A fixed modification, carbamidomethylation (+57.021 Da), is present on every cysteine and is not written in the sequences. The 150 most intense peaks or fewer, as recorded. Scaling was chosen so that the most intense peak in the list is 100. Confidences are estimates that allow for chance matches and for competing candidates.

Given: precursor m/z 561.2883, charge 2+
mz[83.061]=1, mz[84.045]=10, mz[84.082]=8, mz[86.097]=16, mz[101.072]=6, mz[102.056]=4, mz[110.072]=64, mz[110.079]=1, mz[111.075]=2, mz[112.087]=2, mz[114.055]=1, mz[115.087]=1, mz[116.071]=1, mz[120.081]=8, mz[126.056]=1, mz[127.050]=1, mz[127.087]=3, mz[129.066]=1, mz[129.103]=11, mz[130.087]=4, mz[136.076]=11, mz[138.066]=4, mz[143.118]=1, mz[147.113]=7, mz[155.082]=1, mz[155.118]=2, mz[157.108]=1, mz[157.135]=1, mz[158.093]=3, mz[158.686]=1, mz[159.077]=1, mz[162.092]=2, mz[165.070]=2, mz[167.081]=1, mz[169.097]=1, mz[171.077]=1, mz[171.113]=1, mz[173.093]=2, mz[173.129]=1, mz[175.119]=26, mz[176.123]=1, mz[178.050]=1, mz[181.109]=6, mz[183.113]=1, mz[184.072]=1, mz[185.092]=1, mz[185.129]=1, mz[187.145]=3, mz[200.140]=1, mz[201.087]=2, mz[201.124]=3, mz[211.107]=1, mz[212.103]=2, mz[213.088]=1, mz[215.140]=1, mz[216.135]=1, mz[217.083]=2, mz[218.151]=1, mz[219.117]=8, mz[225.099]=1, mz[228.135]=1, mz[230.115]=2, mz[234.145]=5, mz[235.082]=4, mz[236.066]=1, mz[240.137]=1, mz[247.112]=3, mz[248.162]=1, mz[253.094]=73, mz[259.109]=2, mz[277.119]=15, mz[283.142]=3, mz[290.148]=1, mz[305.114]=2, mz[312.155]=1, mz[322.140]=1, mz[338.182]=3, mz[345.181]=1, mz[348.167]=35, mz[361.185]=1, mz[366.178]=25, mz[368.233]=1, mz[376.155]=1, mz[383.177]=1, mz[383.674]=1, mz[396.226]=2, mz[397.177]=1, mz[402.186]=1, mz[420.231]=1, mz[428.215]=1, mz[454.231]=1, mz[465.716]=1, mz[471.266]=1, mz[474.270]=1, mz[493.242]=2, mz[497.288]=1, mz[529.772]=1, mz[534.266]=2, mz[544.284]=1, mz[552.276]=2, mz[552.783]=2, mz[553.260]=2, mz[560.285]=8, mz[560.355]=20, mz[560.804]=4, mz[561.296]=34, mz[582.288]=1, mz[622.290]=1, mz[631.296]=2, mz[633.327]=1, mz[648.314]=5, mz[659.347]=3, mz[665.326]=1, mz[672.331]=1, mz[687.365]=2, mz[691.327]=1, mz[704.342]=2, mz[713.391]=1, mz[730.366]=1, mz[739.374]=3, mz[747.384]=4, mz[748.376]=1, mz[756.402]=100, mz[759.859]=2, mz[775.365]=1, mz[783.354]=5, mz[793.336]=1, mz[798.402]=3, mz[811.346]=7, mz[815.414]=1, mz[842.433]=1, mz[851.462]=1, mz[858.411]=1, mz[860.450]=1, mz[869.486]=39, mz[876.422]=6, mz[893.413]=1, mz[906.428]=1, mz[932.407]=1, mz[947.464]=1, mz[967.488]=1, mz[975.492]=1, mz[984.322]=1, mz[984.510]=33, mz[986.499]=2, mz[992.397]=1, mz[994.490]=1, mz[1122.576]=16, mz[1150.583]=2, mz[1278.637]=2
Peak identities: immonium L/I = 86.097; immonium H = 110.072; immonium H M+1 = 111.075; immonium R-NH3 = 112.087; y(1)-H2O = 157.108; internal IA-CO = 157.135; y(1)-NH3 = 158.093; internal PA = 169.097; y(1) = 175.119; y(1) M+1 = 176.123; internal IA = 185.129; internal NI-CO = 200.140; a(2) = 225.099; internal NI = 228.135; b(2)-H2O = 235.082; b(2) = 253.094; internal PAN = 283.142; y(2) = 290.148; a(3) = 338.182; b(3)-H2O = 348.167; y(3) = 361.185; b(3) = 366.178; internal IPAN = 396.226; b(9)-NH3^2+ = 465.716; y(4) = 474.270; b(5) = 534.266; p-H2O^2+ = 552.276; p-NH3^2+ = 552.783; internal PANIAD = 582.288; b(6) = 648.314; y(6) = 659.347; y(7)-NH3 = 739.374; y(7) = 756.402; b(8)-NH3 = 815.414; y(8)-H2O = 851.462; y(8) = 869.486; b(9) = 947.464; y(9)-NH3 = 967.488; y(9) = 984.510
Interpretation: HDIPANIADR - 0.99
Elemental formula: C47H76N16O16
Intensity explained: 59%
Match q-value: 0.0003

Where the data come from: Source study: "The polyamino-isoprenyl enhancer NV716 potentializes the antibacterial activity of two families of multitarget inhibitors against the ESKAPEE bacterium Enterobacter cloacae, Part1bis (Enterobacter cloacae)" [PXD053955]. In terms of species, the sample is from Enterobacter cloacae. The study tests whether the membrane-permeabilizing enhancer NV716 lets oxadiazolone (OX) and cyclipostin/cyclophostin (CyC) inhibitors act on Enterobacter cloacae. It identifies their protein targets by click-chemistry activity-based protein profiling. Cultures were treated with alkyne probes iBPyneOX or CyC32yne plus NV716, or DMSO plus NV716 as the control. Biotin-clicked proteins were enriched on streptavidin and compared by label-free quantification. Experimental condition: strain: ATCC 23355; material: cell lysate; extract: streptavidin enrichment of click-labelled proteins. Digestion was done with trypsin. The measurements were made on Q Exactive Plus. Peaks come from MaxQuant's processed lists, in which most multiply charged fragments are given as 1+.